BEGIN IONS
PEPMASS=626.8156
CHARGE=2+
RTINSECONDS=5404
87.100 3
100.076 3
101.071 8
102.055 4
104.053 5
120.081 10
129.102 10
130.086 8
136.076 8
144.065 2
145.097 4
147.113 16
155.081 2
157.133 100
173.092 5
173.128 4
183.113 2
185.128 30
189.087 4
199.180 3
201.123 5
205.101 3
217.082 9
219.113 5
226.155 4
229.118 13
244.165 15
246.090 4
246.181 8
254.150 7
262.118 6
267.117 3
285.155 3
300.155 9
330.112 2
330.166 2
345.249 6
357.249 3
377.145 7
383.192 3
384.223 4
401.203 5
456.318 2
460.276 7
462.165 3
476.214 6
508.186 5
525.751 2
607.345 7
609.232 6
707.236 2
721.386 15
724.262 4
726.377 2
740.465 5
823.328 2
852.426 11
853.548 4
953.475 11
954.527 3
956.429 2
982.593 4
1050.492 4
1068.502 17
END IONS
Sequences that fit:
1) ALDTMNFDVVK 0.99
Molecular formula: C55H89N13O18S
Calculated mass: 1251.6169 Da
Explained intensity: 72%
Backbone bonds with an ion: 9 of 10
From protein: Poly(A) binding protein, cytoplasmic 4 (inducible form) (A0A8C4DEQ2)
Protein positions: 63-73
Neutral mass: 1251.617 Da
Order not shown by the fragments: A1-L2
Assignments:
104.053	M immonium
120.081	F immonium
129.102	y1-H2O
130.086	y1-NH3
147.113	y1
157.133	a2
185.128	b2
189.087	int. DT-CO
201.123	int. LD-CO
217.082	int. DT
229.118	int. LD
246.090	int. MN
246.181	y2
262.118	int. NF
300.155	b3
330.166	int. LDT
345.249	y3
377.145	int. NFD
383.192	b4-H2O
401.203	b4
460.276	y4
462.165	int. DTMN
476.214	int. NFDV
508.186	int. MNFD
525.751	y9-H2O(2+)
607.345	y5
721.386	y6
852.426	y7
953.475	y8
1050.492	y9-H2O
1068.502	y9
Probable second peptide in the scan: ATVELNGIVIPK (2+), giving b2 173.092, y2 244.165, y3 357.249, y4 456.318, y7 740.465, y8 853.548, y9 982.593

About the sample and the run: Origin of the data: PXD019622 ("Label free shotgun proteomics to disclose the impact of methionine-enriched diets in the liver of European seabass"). Origin (species): Dicentrarchus labrax. European seabass juveniles were fed plant-based diets with four dietary methionine levels (0.77%, 1%, 1.36% and 1.66% w/w; 1% is the reference diet) for 85 days in triplicate tanks. Liver proteomes of three fish per tank (nine per diet) were compared by label-free shotgun proteomics to assess the hepatic response to methionine supplementation. Sample details: material: liver; time: 85 days of feeding. For digestion, trypsin was used. The instrument in this experiment was Q Exactive.